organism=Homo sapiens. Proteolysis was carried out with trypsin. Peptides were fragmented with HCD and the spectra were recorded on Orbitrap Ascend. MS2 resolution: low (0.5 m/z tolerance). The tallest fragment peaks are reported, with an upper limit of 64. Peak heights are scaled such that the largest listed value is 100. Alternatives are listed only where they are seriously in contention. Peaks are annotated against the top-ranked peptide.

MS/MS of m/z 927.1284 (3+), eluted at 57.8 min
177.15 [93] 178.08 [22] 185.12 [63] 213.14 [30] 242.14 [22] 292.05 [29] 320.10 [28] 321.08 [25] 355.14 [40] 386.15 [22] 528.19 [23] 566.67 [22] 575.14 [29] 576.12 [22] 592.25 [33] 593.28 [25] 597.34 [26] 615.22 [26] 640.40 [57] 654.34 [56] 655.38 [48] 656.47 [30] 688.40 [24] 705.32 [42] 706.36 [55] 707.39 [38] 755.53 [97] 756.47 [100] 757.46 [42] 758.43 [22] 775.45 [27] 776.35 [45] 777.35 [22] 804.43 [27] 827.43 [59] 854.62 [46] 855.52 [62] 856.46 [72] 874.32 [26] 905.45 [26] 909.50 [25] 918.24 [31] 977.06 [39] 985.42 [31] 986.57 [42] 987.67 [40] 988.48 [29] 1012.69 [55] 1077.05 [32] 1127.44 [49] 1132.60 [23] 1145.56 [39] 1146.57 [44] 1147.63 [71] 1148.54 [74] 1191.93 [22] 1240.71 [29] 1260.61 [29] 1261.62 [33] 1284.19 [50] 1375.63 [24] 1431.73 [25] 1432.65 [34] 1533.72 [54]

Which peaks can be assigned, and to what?
y1 +R(+10.01) 185.12, y6 640.40, y7 +K(+8.01) 776.35, y8 +E 905.45, y10 +NL 1132.60, y14^2+ 804.43, y17^2+ +SEE 977.06, y18^2+ +A 1012.69, y19^2+ +E 1077.05, y20^2+ +T 1127.44, y21^2+ +E 1191.93, y22^2+ +P 1240.71, y23^2+ +S 1284.19, y23^3+ 856.46, b2 +LV 213.14, b7 756.47, b8 +A 827.43, b7 M+1 757.46, y7 M+1 777.35

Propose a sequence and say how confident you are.
1. LVSPETEASEESLQFNLEK(+8.01)PATGER(+10.01) 0.99